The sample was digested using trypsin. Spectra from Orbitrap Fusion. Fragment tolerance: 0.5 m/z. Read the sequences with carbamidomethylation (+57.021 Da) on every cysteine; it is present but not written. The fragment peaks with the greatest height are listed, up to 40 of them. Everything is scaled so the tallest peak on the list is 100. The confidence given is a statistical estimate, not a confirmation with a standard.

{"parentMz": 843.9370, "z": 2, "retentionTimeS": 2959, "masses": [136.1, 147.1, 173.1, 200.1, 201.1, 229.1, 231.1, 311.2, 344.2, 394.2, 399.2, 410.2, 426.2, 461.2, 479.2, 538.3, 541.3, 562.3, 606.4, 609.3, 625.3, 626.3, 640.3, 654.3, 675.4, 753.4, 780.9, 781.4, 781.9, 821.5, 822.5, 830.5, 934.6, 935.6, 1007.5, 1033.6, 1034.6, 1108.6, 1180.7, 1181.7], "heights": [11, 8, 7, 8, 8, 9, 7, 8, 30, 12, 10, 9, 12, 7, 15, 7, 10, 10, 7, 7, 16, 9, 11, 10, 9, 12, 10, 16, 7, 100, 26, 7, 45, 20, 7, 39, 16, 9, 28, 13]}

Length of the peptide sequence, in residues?
14 amino acid residues.

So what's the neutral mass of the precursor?
1685.859 Da, calculated as (m/z − 1.00728) × 2.

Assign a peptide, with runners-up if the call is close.
LDDYFVIPVSDYLK, very high, 99%

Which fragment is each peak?
136.1 → imm. Y
147.1 → y1
229.1 → b2
344.2 → b3
479.2 → a4
538.3 → y4
625.3 → y5
654.3 → b5
753.4 → b6
821.5 → y7
822.5 → y7 M+1
934.6 → y8
935.6 → y8 M+1
1033.6 → y9
1034.6 → y9 M+1
1180.7 → y10
1181.7 → y10 M+1

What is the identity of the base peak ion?
The peak at m/z 821.5 comes from y7, that is, the last 7 residues (PVSDYLK), charge 1+.

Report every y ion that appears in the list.
y1, y4, y5, y7, y8, y9 and y10.

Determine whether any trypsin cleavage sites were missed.
No site was missed.